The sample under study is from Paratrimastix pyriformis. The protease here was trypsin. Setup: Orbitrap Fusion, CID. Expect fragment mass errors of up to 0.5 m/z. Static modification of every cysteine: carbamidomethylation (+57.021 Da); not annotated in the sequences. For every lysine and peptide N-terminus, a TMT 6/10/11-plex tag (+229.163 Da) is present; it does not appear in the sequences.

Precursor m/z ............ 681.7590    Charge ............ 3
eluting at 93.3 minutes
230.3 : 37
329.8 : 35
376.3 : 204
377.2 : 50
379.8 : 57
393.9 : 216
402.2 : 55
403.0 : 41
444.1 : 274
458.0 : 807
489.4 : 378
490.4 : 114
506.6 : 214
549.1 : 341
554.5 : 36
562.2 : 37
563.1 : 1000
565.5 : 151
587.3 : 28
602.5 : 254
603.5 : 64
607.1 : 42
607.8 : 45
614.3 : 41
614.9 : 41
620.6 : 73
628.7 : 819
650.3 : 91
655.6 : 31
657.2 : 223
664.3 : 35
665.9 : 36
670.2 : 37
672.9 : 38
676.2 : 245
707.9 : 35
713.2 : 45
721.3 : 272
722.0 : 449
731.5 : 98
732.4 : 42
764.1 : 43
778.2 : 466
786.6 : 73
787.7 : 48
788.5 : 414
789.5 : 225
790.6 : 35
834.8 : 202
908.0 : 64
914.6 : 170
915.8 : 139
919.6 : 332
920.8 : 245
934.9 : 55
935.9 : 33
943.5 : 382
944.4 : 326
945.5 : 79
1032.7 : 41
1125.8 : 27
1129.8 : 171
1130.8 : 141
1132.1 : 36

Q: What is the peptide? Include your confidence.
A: KAQQPIMGEILK [0.99]

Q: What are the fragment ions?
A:
329.8,b2(2+)
376.3,y1
377.2,y1 iso1
393.9,b3(2+)
458.0,b4(2+)
489.4,y2
490.4,y2 iso1
506.6,b5(2+)
563.1,b6(2+)
565.5,y8(2+)
587.3,b1
602.5,y3
603.5,y3 iso1
628.7,b7(2+)
657.2,b8(2+)
676.2,p-18(3+)
721.3,b9(2+)
731.5,y4
732.4,y4 iso1
778.2,b10(2+)
786.6,b3
787.7,b3 iso1
788.5,y5
789.5,y5 iso1
834.8,b11(2+)
914.6,b4
919.6,y6
1032.7,y7
1129.8,y8
1130.8,y8 iso1

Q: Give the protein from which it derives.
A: Calcium-transporting ATPase 8 (PAPYR_7813, A0ABQ8UC72), residues 848 to 859; the same sequence is also encoded elsewhere (other genes: 1).

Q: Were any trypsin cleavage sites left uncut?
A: Missed cleavage count: 1; located after K1.

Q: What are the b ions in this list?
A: b1, b2, b3, b4, b5, b6, b7, b8, b9, b10 and b11.

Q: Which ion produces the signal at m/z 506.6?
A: m/z 506.6: b5(2+), the first 5 residues (KAQQP), charge 2+.